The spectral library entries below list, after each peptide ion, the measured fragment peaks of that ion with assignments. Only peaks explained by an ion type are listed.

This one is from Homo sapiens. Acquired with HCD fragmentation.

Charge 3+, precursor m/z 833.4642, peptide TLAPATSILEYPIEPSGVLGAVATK
(136.076 35) imm Y
(147.113 4) y1
(157.097 4) int. GV
(169.097 4) int. AP
(183.149 33) int. PI-CO
(185.092 5) int. PS
(187.144 34) a2
(211.144 26) int. PI
(215.139 35) b2
(224.103 4) int. PSG-H2O
(242.113 5) int. PSG
(243.134 7) int. LE
(248.160 7) y2
(252.134 7) int. PAT-H2O
(270.144 11) int. PAT
(286.176 12) b3
(319.197 11) y3
(340.186 41) int. PIE
(341.184 17) int. APAT
(357.176 4) int. PATS
(418.266 9) y4
(454.265 8) b5
(470.263 7) int. PATSI
(489.301 4) y5
(500.295 30) y11(2+)
(503.249 9) int. LEYP
(546.324 30) y6
(583.341 9) int. PATSIL
(659.409 31) y7
(669.884 13) y14(2+)
(737.418 8) b8-H2O
(751.416 6) y15(2+)
(755.428 7) b8
(758.479 4) y8
(815.499 15) y9
(850.497 4) b9-H2O
(868.512 4) b9
(902.529 16) y10
(979.543 7) b10-H2O
(981.567 7) y11-H2O
(997.555 13) b10
(999.582 100) y11
(1110.614 7) y12-H2O
(1128.625 20) y12
(1160.618 7) b11
(1241.708 6) y13
(1338.763 20) y14
Confidence in the match: 99%

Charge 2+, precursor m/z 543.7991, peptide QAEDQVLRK
(101.072 16) a1
(102.056 13) imm E
(129.103 22) y1-H2O
(130.087 10) y1-NH3
(147.113 22) y1
(172.109 14) a2
(182.093 12) b2-H2O
(183.077 14) b2-NH3
(200.103 9) b2
(201.089 2) int. AE
(227.067 3) int. ED-H2O
(228.135 2) int. QV
(244.092 6) int. DQ
(245.077 3) int. ED
(303.214 12) y2
(311.135 5) b3-H2O
(312.120 5) b3-NH3
(313.703 7) y5-NH3(2+)
(322.215 8) y5(2+)
(329.146 3) b3
(379.729 7) y6(2+)
(416.301 12) y3
(426.163 8) b4-H2O
(427.149 6) b4-NH3
(444.173 3) b4
(444.251 6) y7(2+)
(461.741 6) b8-H2O(2+)
(470.747 19) b8(2+)
(534.795 72) p-H2O(2+)
(535.290 100) p-NH3(2+)
(555.206 4) b5-NH3
(643.426 14) y5
(758.453 15) y6
(887.499 23) y7
(958.526 9) y8
Confidence in the match: 99%

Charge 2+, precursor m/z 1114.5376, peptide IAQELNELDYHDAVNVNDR
(136.075 6) imm Y
(157.133 8) a2
(175.119 52) y1
(185.128 16) b2
(200.102 21) int. AQ
(228.134 8) int. LN
(230.113 8) int. QE-CO
(244.092 11) int. NE
(258.108 38) int. QE
(290.145 12) y2
(313.186 54) b3
(329.145 37) int. AQE
(339.165 8) int. ELN-H2O
(353.181 6) int. QEL-H2O
(357.176 21) int. ELN
(371.191 18) int. QEL
(387.161 9) y3-NH3
(404.188 28) y3
(414.233 15) a4
(425.201 7) b4-NH3
(442.228 68) b4
(486.216 7) int. ELNE
(503.256 20) y4
(520.247 7) y9(2+)
(527.317 11) a5
(555.313 12) b5
(600.272 8) y5-NH3
(601.780 7) y10(2+)
(617.298 57) y5
(669.353 6) b6
(716.370 22) y6
(781.370 8) b7-NH3
(787.403 100) y7
(798.397 17) b7
(837.376 10) y14(2+)
(885.408 11) y8-NH3
(902.430 68) y8
(1013.959 8) y17-NH3(2+)
(1022.465 8) y17(2+)
(1026.508 6) b9
(1039.489 66) y9
(1106.020 12) p-NH3(2+)
(1185.531 7) y10-NH3
(1202.552 88) y10
(1300.558 11) y11-NH3
(1317.578 67) y11
(1430.662 46) y12
(1441.657 13) b12
(1512.694 7) b13
(1541.685 8) y13-H2O
(1559.702 19) y13
(1656.716 9) y14-NH3
(1673.743 36) y14
(1786.828 14) y15
(1915.864 9) y16
Confidence in the match: 99%

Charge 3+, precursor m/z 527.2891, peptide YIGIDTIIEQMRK
(129.103 8) y1-H2O
(136.076 98) imm Y
(143.118 24) int. IG-CO
(147.114 6) y1
(171.114 9) int. IG
(187.145 2) int. TI-CO
(189.087 2) int. DT-CO
(215.140 2) int. TI
(217.083 5) int. DT
(249.161 100) a2
(277.156 11) b2
(286.141 9) int. GID
(303.214 3) y2
(312.157 6) int. IDT-H2O
(330.167 3) int. IDT
(334.177 3) b3
(387.188 21) int. GIDT
(399.226 2) int. IGID
(434.258 3) y3
(459.267 5) y7(2+)
(509.792 15) y8(2+)
(558.299 2) y9-H2O(2+)
(562.314 15) y4
(567.305 19) y9(2+)
(623.850 3) y10(2+)
(643.355 7) y11-H2O(2+)
(643.850 7) y11-NH3(2+)
(652.357 88) y11(2+)
(691.357 35) y5
(708.902 15) y12(2+)
(804.442 72) y6
(917.530 19) y7
(1018.572 9) y8
(1133.604 19) y9
Confidence in the match: 99%